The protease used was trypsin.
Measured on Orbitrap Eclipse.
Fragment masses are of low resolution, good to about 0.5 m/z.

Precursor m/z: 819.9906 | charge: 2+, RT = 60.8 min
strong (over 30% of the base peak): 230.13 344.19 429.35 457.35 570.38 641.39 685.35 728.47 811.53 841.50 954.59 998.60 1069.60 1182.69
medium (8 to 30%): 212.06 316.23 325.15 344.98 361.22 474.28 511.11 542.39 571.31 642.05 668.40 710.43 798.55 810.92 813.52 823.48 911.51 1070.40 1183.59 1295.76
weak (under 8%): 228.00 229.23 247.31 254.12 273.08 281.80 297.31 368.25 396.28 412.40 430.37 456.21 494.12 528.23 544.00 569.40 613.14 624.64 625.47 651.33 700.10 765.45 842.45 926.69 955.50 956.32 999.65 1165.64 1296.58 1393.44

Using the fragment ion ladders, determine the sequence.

The 2+ precursor ion, m/z 819.9906, has neutral mass 1637.967 Da.

Beginning at water plus a proton (19.018), read the y ions from the C-terminus:
y? 361.22: +342.20 = a gap that could be R + W
y? 474.28: +113.06 = L/I
y? 685.35: +211.07 = a gap that could be N + P
y? 798.55: +113.20 = L/I
y? 911.51: +112.96 = L/I
y? 998.60: +87.09 = S
y? 1069.60: +71.00 = A
y? 1182.69: +113.09 = L/I
y? 1295.76: +113.07 = L/I
From the final y ion to the whole peptide (MH+): 343.21 = N with the terminal +229.16

Take a proton (1.007) as the start and read the b series from the N-terminus:
b1 344.19: +343.18 = N with the terminal +229.16
b2 457.35: +113.16 = L/I
b3 570.38: +113.03 = L/I
b4 641.39: +71.01 = A
b5 728.47: +87.08 = S
b6 841.50: +113.03 = L/I
b7 954.59: +113.09 = L/I

From these steps alone: [TMT6plex]-NLLASLL[211.07 Da]L[342.20 Da]. L = Leu or Ile.

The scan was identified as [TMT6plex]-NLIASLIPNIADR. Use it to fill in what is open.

Gap 211.07 -> PN (211.096)
Gap 342.20 -> ADR (342.165)
Whole peptide: calculated 1637.967 Da, measured 1637.967.

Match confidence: secure, 99%
Explained peaks: y3 at 361.22, y4 at 474.28, y6 at 685.35, y7 at 798.55, y8 at 911.51, y9 at 998.60, y10 at 1069.60, y11 at 1182.69, y12 at 1295.76, b1 at 344.19, b2 at 457.35, b3 at 570.38, b4 at 641.39, b5 at 728.47, b6 at 841.50, b7 at 954.59, y2-17 at 273.08, y6-17 at 668.40, b5-18 at 710.43, b6-18 at 823.48, a1 at 316.23, a2 at 429.35, a3 at 542.39, a6 at 813.52, a7 at 926.69, p-18^2 at 810.92, b6 13C at 842.45, b7 13C at 955.50, y9 13C at 999.65, y11 13C at 1183.59, y12 13C at 1296.58